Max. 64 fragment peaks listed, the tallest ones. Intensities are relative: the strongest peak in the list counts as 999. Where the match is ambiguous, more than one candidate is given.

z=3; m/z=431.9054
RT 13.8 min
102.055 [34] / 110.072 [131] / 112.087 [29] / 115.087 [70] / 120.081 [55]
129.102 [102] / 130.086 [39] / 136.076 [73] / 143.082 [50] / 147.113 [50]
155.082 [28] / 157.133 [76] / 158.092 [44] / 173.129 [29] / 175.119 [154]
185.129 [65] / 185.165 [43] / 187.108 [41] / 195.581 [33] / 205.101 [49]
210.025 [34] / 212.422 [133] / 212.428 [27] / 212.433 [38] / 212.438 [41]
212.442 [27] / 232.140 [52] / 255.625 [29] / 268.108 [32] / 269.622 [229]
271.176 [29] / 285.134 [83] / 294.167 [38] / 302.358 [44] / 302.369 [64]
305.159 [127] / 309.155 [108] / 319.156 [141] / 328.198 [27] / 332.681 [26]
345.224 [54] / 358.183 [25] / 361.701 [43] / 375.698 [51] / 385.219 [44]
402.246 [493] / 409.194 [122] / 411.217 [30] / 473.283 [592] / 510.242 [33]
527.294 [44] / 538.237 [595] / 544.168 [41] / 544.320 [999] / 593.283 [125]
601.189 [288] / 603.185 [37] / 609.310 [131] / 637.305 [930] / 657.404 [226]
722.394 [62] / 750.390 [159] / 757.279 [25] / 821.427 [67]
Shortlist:
1) RHDEVIAAGGLR, probability 0.99
PTMs: none
Calculated monoisotopic mass: 1292.6949 Da
Error: -0.4 ppm
Matched intensity: 75%
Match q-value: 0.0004
Precursor neutral mass: 1292.694 Da
Ion assignments: 544.320 y6, 637.305 b5, 538.237 b4, 473.283 y5, 402.246 y4, 269.622 b4++, 657.404 y7, 750.390 b6, 175.119 y1, 319.156 b5++, 110.072 immonium H, 609.310 a5, 409.194 b3, 157.133 int IA-CO, 115.087 int AA-CO, 821.427 b7, 185.129 int IA, 722.394 a6, 345.224 y3, 375.698 b6++, 143.082 int AA, 205.101 b3++, 158.092 y1-NH3, 385.219 y4-NH3, 527.294 y6-NH3, 294.167 b2, 102.055 immonium E, 510.242 a4, 411.217 b7++, 112.087 immonium R-NH3, 271.176 y2-NH3, 328.198 y3-NH3

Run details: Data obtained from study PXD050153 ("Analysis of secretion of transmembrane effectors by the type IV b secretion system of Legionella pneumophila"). Material from Legionella pneumophila was analysed. Cleavage enzyme: trypsin. Instrument used: Q Exactive. Fragmentation used: HCD.